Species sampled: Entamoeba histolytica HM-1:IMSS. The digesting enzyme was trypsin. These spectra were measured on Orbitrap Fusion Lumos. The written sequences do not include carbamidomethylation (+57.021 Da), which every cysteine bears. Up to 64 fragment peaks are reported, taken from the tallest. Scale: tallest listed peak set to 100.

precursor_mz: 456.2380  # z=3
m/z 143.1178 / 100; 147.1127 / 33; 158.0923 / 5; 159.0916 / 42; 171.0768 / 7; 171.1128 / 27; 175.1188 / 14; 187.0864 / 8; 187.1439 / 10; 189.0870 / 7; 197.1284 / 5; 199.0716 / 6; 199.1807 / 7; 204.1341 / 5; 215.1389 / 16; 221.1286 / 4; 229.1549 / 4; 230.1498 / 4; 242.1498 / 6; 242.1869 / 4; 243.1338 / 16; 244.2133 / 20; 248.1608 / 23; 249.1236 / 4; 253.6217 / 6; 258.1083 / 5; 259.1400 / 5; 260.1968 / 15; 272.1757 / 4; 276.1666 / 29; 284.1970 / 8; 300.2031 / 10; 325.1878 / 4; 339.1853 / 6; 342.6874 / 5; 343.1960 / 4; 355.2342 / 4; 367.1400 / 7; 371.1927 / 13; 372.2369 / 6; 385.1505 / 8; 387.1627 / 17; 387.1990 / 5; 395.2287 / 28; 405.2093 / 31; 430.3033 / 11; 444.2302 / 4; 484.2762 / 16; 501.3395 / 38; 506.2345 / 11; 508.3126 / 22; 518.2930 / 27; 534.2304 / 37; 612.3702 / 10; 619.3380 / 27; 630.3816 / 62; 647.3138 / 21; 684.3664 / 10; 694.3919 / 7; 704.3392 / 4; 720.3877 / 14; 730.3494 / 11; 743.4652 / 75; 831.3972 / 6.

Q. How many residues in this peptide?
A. 11 residues long.

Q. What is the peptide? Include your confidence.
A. DRDFLTTLETR
Conf.: 0.99

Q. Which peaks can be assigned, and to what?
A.
175.1188,y1
276.1666,y2
405.2093,y3
518.2930,y4
619.3380,y5
720.3877,y6
387.1627,b3
534.2304,b4
647.3138,b5
158.0923,y1-NH3
259.1400,y2-NH3
387.1990,y3-H2O
730.3494,b6-H2O
831.3972,b7-H2O
506.2345,a4

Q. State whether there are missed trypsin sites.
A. 1; cleavage was missed after R2.